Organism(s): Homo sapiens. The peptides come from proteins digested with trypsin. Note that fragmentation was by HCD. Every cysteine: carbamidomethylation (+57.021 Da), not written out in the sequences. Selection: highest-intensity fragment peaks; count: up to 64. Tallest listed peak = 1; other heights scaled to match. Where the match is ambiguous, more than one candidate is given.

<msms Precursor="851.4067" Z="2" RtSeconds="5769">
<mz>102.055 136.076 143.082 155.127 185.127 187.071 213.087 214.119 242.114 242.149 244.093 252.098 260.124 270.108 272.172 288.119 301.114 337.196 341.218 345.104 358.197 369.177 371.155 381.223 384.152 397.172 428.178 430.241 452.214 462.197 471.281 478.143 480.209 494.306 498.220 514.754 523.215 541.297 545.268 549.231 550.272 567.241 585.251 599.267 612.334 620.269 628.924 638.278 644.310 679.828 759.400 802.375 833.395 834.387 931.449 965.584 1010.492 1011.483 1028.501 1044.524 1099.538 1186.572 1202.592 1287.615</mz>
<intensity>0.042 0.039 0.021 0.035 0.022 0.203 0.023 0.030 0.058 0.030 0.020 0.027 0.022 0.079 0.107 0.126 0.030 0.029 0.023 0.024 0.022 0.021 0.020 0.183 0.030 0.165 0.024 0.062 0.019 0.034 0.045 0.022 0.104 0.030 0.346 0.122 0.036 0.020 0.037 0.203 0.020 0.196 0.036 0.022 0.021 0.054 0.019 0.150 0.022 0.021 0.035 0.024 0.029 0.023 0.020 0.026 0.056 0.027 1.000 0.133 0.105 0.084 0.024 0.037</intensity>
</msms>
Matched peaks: y2+ +PR 272.172; y4+ +GT 430.241; y5+ +D 545.268; y7+ +TL 759.400; y9+ +GD 931.449; y10+ +P 1028.501; y10++ 514.754; y11+ +A 1099.538; y11++ 550.272; y12+ +S 1186.572; y13+ +T 1287.615; y13++ 644.310; y10-H2O+ 1010.492; y10-NH3+ 1011.483; b4-NH3+ 397.172; b5-NH3+ 498.220; b6-NH3+ 585.251; GE internal 187.071; TSA-H2O internal 242.114; TSA internal 260.124; PGD internal 270.108; GET internal 288.119; PGDT internal 371.155; PGDTLD internal 599.267; immonium E 102.055
Candidate: QVGETSAPGDTLDGTPR at M+1 (likely) / Q(deam)VGETSAPGDTLDGTPR (unlikely)
The 1 Da shift has two readings: isotope or deamidation.
Source protein: Rho guanine nucleotide exchange factor 12 (ARHGEF12, Q9NZN5)
Precursor neutral mass: 1700.799 Da (M+1 peak)